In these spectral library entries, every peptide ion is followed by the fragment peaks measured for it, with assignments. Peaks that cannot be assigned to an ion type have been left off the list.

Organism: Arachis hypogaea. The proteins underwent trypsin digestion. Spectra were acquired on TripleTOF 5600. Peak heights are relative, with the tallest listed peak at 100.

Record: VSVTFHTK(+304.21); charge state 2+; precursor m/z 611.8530
(110.073,23) H immonium
(187.106,17) b2+
(268.167,13) b3-H2O+
(270.146,13) internal SVT-H2O
(288.153,8) internal SVT
(369.218,14) b4-H2O+
(387.220,9) b4+
(460.271,5) y5-H2O++
(534.292,5) b5+
(552.374,40) y2+
(643.354,7) a6+
(671.349,8) b6+
(671.413,24) y3-H2O+
(689.422,16) y3+
(772.406,5) b7+
(836.493,7) y4+
(937.536,17) y5+
(1036.612,10) y6+
(1123.627,11) y7+
(1222.700,100) prec+
Posterior probability: 0.99